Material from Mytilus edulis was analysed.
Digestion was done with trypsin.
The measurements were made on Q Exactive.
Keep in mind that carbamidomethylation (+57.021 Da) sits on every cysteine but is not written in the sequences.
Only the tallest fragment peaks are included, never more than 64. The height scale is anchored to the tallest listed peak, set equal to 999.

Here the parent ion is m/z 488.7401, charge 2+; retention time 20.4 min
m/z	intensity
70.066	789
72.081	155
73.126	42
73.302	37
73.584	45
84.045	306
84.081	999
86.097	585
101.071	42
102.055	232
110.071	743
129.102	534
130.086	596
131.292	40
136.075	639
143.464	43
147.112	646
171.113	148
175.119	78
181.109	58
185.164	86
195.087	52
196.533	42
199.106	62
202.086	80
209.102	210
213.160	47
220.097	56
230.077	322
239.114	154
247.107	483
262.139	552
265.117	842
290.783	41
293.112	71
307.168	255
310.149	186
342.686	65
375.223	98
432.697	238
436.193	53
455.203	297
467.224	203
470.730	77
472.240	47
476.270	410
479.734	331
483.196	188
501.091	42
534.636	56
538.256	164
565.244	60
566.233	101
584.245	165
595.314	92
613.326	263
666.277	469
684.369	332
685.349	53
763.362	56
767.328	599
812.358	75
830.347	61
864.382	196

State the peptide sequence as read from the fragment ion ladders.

Precursor: m/z 488.7401; charge: 2+; neutral mass: 975.466 Da.

y series, C-terminal end first, starting from the mass of water plus a proton (19.018):
y1 147.112: +128.094 = K
y2 262.139: +115.027 = D
y3 375.223: +113.084 = L/I
y4 476.270: +101.047 = T
y5 613.326: +137.056 = H
y6 684.369: +71.043 = A
Intact peptide (MH+) less the final y ion: 292.10 = a gap (could be E + Y, in either order)

Reading, N- to C-terminus: (292.10 Da)AHTLDK (unresolved stretches are given as masses). I and L are not distinguished.

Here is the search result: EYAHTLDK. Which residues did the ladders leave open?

EY accounts for the 292.10 gap (calc. 292.106).
Calculated mass 975.466 Da; observed 975.466 Da.

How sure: near certain, 99%
What each peak is:
84.081: imm. K-NH3
265.117: a2
110.071: imm. H
147.112: y1
136.075: imm. Y
130.086: y1-NH3
86.097: imm. L/I
262.139: y2
129.102: y1-H2O
476.270: y4
684.369: y6
479.734: prec-H2O^2+
84.045: imm. E-H2O
613.326: y5
307.168: y5^2+
102.055: a1
209.102: internal AH
467.224: internal HTLD
483.196: b4-H2O
310.149: internal AHT
584.245: b5-H2O
239.114: internal HT
375.223: y3
595.314: y5-H2O
812.358: b7-H2O
293.112: b2
342.686: y6^2+
181.109: internal AH-CO